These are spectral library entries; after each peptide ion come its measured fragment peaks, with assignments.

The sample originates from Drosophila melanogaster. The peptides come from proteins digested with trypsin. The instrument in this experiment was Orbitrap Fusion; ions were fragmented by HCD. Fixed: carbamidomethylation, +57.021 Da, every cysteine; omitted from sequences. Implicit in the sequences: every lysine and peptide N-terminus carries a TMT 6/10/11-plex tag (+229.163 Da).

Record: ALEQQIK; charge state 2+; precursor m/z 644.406
159.139 19
173.149 86
176.159 58
176.166 25
186.153 79
188.159 88
188.166 24
218.149 23
230.169 999 cleaved tag
240.097 52 EQ-H2O internal
243.134 39 LE internal
257.124 63 QQ internal
258.108 28 EQ internal
273.211 293 a1
301.206 636 b1
331.233 22
368.156 40 EQQ-H2O internal
370.207 23 QQI internal
371.190 29 LEQ internal
376.275 567 y1
386.165 34 EQQ internal
386.296 153 a2
388.217 23
414.291 374 b2
489.360 319 y2
499.250 31 LEQQ internal
499.343 24
515.339 142 a3
543.334 540 b3
560.360 85
570.324 21
599.407 30 y3-H2O
600.392 91 y3-NH3
617.418 243 y3
635.399 39 precursor-H2O^2
635.891 110 precursor-NH3^2
671.392 433 b4
688.419 172
727.467 34 y4-H2O
728.450 134 y4-NH3
745.476 294 y4
755.462 27
771.455 215 a5
799.451 669 b5
800.444 32
829.476 21
856.508 74 y5-H2O
867.512 20
874.519 257 y5
884.543 66 a6
912.534 250 b6
913.523 25
930.545 81
970.577 26 y6-NH3
987.603 247 y6
1041.617 24
1058.640 182
1100.651 21
1111.666 25
1112.653 119
1115.663 88
1129.678 657
1132.685 401
1133.683 414
Certainty: 99%

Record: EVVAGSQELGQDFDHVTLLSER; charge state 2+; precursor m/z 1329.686
110.071 232 imm. H
114.961 73
138.055 252
168.065 106
173.150 90
175.119 644 y1
176.160 90
186.087 104 GQ internal
187.094 83
200.323 77
203.665 80
214.183 72
227.956 228
227.966 163
230.169 999 cleaved tag
280.129 97
291.251 73
331.217 235 a1
345.197 120
359.212 752 b1
376.274 91
391.192 156 y3
426.166 78
430.286 248 a2
450.204 78
458.280 867 b2
529.355 213 a3
555.296 89
557.349 725 b3
571.669 76
589.305 89
617.359 114 y5
628.344 88
628.386 276 b4
654.075 102
685.407 202 b5
718.408 253 y6
772.442 109 b6
862.148 85
862.522 126
900.502 85 b7
954.537 958 y8
1022.005 81
1029.542 263 b8
1216.630 203 y10
1217.633 219 y10+i
1312.169 127
1321.666 148
1331.656 134 y11
1630.829 169
1744.531 89
1870.914 110
1990.540 86
2031.976 145
2103.016 203
2188.520 83
2202.078 126
2239.648 96
2519.403 110
Certainty: 99%

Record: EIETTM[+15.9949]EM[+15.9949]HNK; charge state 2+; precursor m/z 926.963
110.071 45 imm. H
173.149 25
176.159 24
200.139 34
227.957 23
230.169 284 cleaved tag
301.243 24
331.217 72 a1
359.212 199 b1
376.275 81 y1
430.286 31
444.302 52 a2
472.297 68 b2
490.318 103 y2
515.339 30
573.344 44 a3
601.338 97 b3
627.377 69 y3
658.396 28
702.385 59 b4
710.414 65 y4-CH4SO
742.899 33
775.437 26 a5
784.402 27
803.435 55 b5
806.433 27
820.446 86
827.945 47
839.456 24 y5-CH4SO
840.460 33
841.451 35
852.445 45
854.458 85
862.964 67
863.465 999
886.462 69
887.478 29
887.951 83
895.464 266
896.479 48
922.490 38
923.500 38
961.479 31
987.508 23
1015.512 52 b7-CH4SO
1016.515 62 b7-CH4SO+i
1024.544 33
1098.547 22
1099.552 40
1124.584 23
1125.590 43
1182.601 38
1236.611 34
1253.630 28
1254.631 40
1350.648 28
1367.719 44
1496.759 39
1550.780 24
1553.783 24
1567.796 104
1570.803 67
1571.800 75
1631.793 33
Certainty: 99%

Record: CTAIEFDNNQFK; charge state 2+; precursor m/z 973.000
120.081 91 imm. F
173.149 80
175.156 46
176.159 72
186.153 51
188.159 106
227.958 76
230.170 999 cleaved tag
362.205 231 a1
376.275 365 y1
390.200 380 b1
447.221 70
463.254 103 a2
491.247 265 b2
518.261 62
523.343 252 y2
534.290 134 a3
544.274 38 b3-H2O
562.285 520 b3
634.375 37 y3-NH3
647.372 69 a4
651.401 134 y3
675.369 329 b4
748.417 47 y4-NH3
765.444 75 y4
776.415 60 a5
804.412 356 b5
862.463 43 y5-NH3
879.488 153 y5
924.490 31
941.520 34
951.480 68 b6
952.483 82 b6+i
964.491 66 precursor-NH3^2
964.984 115 precursor-NH3^2+i
994.511 86 y6
1066.506 159 b7
1067.510 179 b7+i
1125.561 29
1141.584 88 y7
1142.584 129
1180.553 43 b8
1181.552 59 b8+i
1254.598 46
1267.602 32
1270.623 74 y8
1271.628 169
1294.583 41 b9
1295.592 77
1312.611 34
1384.709 80
1422.645 29 b10
1423.649 53
1437.727 32 y10-NH3
1455.751 93
1556.792 93
1570.714 46
1699.799 34
1716.822 53
1753.816 29
1770.843 97
1773.834 49
1787.858 187
1790.866 84
Certainty: 99%